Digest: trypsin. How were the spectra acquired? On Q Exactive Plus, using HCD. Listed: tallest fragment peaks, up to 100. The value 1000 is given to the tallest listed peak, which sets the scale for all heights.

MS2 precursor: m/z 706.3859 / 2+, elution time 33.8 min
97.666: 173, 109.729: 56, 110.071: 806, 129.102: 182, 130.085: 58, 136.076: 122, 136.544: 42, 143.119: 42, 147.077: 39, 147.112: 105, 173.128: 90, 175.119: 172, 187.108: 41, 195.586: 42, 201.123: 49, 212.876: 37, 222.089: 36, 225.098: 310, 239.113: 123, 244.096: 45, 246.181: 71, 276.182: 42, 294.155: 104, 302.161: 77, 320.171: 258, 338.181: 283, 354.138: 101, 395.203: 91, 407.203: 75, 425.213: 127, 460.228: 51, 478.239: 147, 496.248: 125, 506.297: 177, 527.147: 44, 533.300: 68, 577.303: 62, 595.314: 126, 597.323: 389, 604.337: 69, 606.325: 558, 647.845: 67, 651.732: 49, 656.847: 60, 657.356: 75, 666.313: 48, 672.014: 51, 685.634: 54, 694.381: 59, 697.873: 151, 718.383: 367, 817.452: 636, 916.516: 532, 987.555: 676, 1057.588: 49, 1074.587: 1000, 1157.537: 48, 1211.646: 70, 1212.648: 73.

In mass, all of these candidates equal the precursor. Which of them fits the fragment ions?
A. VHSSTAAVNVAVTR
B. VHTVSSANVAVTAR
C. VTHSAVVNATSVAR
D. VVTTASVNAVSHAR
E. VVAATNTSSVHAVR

C; VTHSAVVNATSVAR.

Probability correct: 99%
What each peak is:
110.071,H immonium
173.128,a2
175.119,y1
187.108,int(SV)
201.123,b2
225.098,int(HS)
239.113,int(TH)
320.171,b3-18
338.181,b3
395.203,int(HSAV)
407.203,b4-18
425.213,b4
478.239,b5-18
496.248,b5
533.300,y5
577.303,b6-18
595.314,b6
597.323,y12-18^2+
604.337,y6
606.325,y12^2+
647.845,y13-18^2+
656.847,y13^2+
694.381,b7
697.873,p-17^2+
718.383,y7
817.452,y8
916.516,y9
987.555,y10
1074.587,y11
1211.646,y12
1212.648,y12 isotope